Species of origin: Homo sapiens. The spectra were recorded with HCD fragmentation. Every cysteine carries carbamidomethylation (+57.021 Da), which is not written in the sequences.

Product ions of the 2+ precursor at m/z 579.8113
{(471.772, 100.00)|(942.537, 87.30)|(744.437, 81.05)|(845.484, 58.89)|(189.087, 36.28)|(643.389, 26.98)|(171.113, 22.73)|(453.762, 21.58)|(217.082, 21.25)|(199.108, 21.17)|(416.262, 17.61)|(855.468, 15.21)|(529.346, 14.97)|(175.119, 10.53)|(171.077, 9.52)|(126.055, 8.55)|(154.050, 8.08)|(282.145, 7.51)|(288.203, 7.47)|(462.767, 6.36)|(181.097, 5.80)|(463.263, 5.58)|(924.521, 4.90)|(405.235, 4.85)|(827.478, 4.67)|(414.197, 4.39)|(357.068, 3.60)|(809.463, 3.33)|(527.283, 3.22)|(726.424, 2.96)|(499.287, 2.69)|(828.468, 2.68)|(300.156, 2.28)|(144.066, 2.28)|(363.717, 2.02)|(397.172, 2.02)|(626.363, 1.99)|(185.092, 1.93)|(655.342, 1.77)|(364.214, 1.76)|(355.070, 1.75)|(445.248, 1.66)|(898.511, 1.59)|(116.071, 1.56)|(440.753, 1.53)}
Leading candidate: SEPTTNIQIR (prob. 0.99)
Modified residues: none
Elemental formula: C48H83N15O18
Precursor mass error: +3.4 ppm
Share of listed intensity explained: 86%
Bond coverage: 8 of 9
Source protein: NSFL1 cofactor p47 (NSFL1C, Q9UNZ2)
Protein's organism: Homo sapiens
Annotation:
* 171.113 = internal-PT-CO
* 175.119 = y1
* 181.097 = internal-PT-H2O
* 189.087 = a2
* 199.108 = internal-PT
* 217.082 = b2
* 282.145 = internal-PTT-H2O
* 288.203 = y2
* 300.156 = internal-PTT
* 363.717 = y6-H2O++
* 397.172 = b4-H2O
* 414.197 = internal-PTTN
* 416.262 = y3
* 462.767 = y8-H2O++
* 463.263 = y8-NH3++
* 471.772 = y8++
* 527.283 = y9-H2O++
* 529.346 = y4
* 626.363 = y5-NH3
* 643.389 = y5
* 655.342 = internal-PTTNIQ
* 726.424 = y6-H2O
* 744.437 = y6
* 827.478 = y7-H2O
* 845.484 = y7
* 924.521 = y8-H2O
* 942.537 = y8